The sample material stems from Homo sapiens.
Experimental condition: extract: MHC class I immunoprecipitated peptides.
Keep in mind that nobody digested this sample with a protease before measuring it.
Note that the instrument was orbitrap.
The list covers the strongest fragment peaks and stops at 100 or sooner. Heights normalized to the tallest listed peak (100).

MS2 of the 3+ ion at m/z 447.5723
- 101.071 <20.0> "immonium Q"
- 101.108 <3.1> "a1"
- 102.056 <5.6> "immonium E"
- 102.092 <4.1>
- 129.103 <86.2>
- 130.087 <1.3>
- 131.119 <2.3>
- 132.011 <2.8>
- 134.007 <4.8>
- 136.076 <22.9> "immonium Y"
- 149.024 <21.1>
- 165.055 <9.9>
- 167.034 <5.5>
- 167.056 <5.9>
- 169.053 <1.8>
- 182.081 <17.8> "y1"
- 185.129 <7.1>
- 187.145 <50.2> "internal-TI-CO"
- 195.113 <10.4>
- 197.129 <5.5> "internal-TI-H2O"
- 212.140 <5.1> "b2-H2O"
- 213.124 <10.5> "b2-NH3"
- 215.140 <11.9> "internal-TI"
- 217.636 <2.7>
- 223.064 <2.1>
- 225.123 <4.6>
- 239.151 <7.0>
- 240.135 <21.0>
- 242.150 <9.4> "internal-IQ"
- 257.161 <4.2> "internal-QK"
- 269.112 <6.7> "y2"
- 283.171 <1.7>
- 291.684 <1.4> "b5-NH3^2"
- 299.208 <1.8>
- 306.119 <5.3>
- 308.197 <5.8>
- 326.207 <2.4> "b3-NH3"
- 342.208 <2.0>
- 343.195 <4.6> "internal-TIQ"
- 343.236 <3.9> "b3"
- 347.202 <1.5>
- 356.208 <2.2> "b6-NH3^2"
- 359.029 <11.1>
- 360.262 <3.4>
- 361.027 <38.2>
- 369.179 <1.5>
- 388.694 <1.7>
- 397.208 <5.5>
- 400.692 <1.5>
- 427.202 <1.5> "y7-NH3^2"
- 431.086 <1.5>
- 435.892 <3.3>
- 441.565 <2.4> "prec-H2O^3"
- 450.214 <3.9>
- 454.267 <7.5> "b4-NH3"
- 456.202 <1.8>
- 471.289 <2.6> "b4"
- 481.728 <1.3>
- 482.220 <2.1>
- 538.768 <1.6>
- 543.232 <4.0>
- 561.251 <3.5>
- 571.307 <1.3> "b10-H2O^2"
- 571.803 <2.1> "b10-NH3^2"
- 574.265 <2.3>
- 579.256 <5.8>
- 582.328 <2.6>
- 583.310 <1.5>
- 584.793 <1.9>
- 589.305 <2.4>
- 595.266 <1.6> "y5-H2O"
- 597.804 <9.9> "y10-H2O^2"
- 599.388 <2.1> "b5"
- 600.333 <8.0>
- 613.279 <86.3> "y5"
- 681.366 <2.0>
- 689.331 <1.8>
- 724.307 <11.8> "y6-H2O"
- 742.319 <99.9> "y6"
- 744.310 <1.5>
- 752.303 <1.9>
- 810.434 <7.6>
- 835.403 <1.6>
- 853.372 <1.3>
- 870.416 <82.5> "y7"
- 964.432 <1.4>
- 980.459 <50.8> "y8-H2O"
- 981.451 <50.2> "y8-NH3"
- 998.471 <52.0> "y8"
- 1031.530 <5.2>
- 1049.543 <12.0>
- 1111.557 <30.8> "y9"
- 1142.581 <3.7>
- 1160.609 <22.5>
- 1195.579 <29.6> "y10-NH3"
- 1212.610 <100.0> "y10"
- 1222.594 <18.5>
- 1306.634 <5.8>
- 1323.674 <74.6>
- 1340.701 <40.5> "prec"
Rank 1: KTIQKEGRMSY, almost certain, 99%
Elemental formula: C57H97N17O18S | Backbone bonds with an ion: 8 of 10 | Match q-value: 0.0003 | Source protein: Serine/threonine-protein phosphatase 2A regulatory subunit B'' subunit alpha (PPP2R3A, Q06190) | Location: 948-958 | Neutral mass: 1339.695 Da